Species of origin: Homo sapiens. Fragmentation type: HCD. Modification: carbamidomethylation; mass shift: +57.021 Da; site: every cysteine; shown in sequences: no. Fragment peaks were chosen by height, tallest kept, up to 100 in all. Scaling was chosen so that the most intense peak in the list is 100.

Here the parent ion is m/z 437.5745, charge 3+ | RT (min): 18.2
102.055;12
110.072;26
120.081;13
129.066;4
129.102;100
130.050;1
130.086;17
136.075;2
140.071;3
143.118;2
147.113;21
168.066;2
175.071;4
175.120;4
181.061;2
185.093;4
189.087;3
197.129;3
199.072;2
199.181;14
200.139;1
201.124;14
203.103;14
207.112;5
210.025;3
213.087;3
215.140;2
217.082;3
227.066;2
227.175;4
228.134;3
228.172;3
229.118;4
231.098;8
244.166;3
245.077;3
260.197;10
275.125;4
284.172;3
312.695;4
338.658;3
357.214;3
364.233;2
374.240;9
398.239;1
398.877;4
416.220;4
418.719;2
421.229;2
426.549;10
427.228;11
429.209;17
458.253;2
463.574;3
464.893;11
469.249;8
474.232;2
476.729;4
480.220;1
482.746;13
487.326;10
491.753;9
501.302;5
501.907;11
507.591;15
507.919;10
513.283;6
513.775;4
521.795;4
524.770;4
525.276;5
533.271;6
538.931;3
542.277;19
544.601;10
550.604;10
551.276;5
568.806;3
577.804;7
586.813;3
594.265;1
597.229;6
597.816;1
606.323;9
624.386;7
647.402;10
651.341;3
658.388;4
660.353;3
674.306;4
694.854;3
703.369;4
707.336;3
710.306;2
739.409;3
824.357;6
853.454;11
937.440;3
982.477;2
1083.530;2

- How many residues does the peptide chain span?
  11 amino acid residues.

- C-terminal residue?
  K, lysine.

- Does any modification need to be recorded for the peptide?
  No modification to report.

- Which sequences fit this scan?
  {"VKTENDHINLK": "99%"}

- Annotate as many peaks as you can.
  102.055 [immonium E]; 110.072 [immonium H]; 129.102 [y1-H2O]; 130.086 [y1-NH3]; 147.113 [y1]; 228.172 [b2]; 244.166 [y4^2]; 260.197 [y2]; 312.695 [y5^2]; 357.214 [y3-NH3]; 374.240 [y3]; 418.719 [y7-NH3^2]; 427.228 [y7^2]; 458.253 [b4]; 469.249 [b8^2]; 480.220 [internal NDHI]; 482.746 [y8-H2O^2]; 487.326 [y4]; 491.753 [y8^2]; 533.271 [y9-H2O^2]; 542.277 [y9^2]; 597.816 [y10-NH3^2]; 606.323 [y10^2]; 624.386 [y5]; 739.409 [y6]; 853.454 [y7]; 1083.530 [y9]